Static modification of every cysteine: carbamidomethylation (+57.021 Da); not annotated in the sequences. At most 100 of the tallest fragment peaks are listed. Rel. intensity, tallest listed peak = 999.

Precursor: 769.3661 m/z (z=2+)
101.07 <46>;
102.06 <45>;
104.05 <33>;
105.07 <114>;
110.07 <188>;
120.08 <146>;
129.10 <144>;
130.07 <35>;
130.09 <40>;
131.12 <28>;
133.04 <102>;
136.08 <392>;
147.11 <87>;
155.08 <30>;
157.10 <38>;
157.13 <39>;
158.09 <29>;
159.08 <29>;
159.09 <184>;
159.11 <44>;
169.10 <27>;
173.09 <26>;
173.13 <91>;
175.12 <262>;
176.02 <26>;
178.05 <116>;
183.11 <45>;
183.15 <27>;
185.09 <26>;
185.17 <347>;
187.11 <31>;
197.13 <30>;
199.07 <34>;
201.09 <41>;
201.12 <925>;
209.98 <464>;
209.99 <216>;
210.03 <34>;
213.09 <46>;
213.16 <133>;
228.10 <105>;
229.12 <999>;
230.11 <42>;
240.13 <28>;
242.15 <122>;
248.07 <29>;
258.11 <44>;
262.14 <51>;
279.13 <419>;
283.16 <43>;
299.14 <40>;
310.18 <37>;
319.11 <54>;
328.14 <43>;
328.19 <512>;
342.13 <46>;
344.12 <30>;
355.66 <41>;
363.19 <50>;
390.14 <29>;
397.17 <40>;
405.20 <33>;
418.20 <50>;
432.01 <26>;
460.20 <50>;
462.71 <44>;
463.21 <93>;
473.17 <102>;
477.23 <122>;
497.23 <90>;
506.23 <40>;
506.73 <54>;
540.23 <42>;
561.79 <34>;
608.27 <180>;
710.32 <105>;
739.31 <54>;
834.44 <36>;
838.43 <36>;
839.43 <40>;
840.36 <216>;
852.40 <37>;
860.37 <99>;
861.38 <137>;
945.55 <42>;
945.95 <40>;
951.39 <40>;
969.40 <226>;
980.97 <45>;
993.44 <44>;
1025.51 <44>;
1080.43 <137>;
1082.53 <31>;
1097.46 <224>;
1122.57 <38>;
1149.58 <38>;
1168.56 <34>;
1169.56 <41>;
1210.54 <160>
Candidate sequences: {"DIVIQETMMNTDK": "firm, 99%"}
Precursor error: +0.8 ppm
Intensity explained: 49%
Observed mass: 1536.718 Da
Peak assignments:
101.07,Imm-Q
102.06,Imm-E
104.05,Imm-M
129.10,y1-H2O
130.09,y1-NH3
147.11,y1
185.17,internal IV-CO
201.12,a2
213.16,internal IV
229.12,b2
230.11,internal QE-CO
242.15,internal IQ
258.11,internal QE
262.14,y2
310.18,b3-H2O
328.19,b3
363.19,y3
460.20,y4-NH3
477.23,y4
540.23,y9-H2O++
608.27,y5
739.31,y6
840.36,y7
951.39,y8-H2O
969.40,y8
1080.43,y9-NH3
1097.46,y9
1210.54,y10

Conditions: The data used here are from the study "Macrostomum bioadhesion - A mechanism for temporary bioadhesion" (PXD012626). The sample was sourced from Macrostomum lignano. The protease here was trypsin. The spectra come from Q Exactive, and fragmentation was by HCD.